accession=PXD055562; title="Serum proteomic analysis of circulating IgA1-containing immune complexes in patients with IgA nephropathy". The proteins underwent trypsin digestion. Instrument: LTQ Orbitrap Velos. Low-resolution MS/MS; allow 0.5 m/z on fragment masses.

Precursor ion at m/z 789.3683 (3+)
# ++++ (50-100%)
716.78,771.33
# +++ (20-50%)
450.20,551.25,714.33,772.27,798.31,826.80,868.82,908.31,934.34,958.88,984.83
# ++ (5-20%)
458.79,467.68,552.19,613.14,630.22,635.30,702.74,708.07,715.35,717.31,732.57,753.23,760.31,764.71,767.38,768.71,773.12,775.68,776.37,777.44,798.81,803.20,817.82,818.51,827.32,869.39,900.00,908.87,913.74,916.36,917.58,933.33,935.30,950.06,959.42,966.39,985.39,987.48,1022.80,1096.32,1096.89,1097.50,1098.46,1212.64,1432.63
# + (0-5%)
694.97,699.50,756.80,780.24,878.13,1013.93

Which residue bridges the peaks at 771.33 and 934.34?
Peak-to-peak difference 163.01; matches tyrosine (Y), residue mass 163.06.

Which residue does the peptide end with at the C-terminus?
Arginine, symbol R.

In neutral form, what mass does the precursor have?
2365.083 Da [(m/z − 1.00728) × 3].

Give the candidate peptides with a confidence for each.
GLNLCEPNNKEGYYGYTGAFR
Confidence: 99%

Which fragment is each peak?
mz,ion
450.20,y4
467.68,y8²⁺
551.25,y5
552.19,y5 M+1
613.14,b6-NH3
630.22,b6
635.30,b12²⁺
714.33,y6
715.35,y6 M+1
716.78,b13²⁺
771.33,y7
772.27,y7 M+1
798.31,b14²⁺
817.82,b15-H2O²⁺
826.80,b15²⁺
868.82,y15²⁺
908.31,b16²⁺
916.36,y8-H2O
933.33,y16²⁺
934.34,y8
935.30,y8 M+1
950.06,b17-H2O²⁺
958.88,b17²⁺
984.83,y17²⁺
987.48,b18²⁺
1013.93,b19-H2O²⁺
1022.80,b19²⁺
1096.32,b20²⁺
1098.46,y19²⁺
1212.64,b11
1432.63,b13